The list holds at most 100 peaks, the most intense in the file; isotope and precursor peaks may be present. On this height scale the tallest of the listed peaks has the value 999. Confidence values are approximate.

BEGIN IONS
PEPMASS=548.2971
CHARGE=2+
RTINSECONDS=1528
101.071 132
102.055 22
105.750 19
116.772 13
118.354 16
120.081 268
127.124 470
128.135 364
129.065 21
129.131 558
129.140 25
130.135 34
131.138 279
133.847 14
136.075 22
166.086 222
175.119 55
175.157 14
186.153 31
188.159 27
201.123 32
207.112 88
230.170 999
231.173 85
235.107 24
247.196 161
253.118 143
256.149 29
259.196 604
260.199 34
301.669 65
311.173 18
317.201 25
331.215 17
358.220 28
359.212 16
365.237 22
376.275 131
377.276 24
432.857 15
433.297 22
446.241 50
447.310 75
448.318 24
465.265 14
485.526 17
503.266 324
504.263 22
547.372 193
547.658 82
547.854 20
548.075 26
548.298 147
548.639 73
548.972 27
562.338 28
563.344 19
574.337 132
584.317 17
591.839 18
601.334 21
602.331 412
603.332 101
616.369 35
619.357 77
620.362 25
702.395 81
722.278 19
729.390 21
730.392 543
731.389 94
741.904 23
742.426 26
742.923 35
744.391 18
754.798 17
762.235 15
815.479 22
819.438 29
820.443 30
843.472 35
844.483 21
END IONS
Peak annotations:
mz,ion
101.071,Imm-Q
102.055,Imm-E
120.081,Imm-F
127.124,tag reporter
128.135,tag reporter
129.131,tag reporter
129.140,tag reporter
130.135,tag reporter
131.138,tag reporter
166.086,y1
230.170,intact tag
231.173,intact tag isotope
235.107,y2-H2O
253.118,y2
317.201,b1
446.241,b2
503.266,b3
548.298,precursor^2
574.337,a4
584.317,b4-H2O
602.331,b4
603.332,b4 isotope
702.395,a5
730.392,b5
731.389,b5 isotope
815.479,a6
843.472,b6
844.483,b6 isotope
Candidate: (tmt)-SEGVQLSF (confident, 99%)
Modifications: a TMT 6/10/11-plex tag on the N-terminus
Monoisotopic mass: 1094.5811 Da
Precursor mass error: -1.3 ppm
Matched intensity: 69%
Bond coverage: 7 of 7
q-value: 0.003
Protein match: TonB-dependent receptor (D0Y83_08845, A0A222EW14)
Taxon: Qipengyuania flava
Order taken from the database: none

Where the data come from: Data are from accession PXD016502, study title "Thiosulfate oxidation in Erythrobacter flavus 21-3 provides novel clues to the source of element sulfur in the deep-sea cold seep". Sample species: Qipengyuania flava. The study asks how the cold-seep bacterium Erythrobacter flavus 21-3, which lacks the Sox complex, oxidises thiosulfate and makes zero-valent sulfur. TMT proteomics compared cells grown in 2216E medium with or without 40 mM thiosulfate, harvested at 18 h and 36 h, in three biological replicates. Candidate genes were then tested with knockout mutants. Experimental condition: strain: 21-3; genome: CP032228; material: cells; genotype: wild type; medium: 2216E marine broth in artificial seawater. Digestion: trypsin. Run on Q Exactive Plus, fragmented with HCD.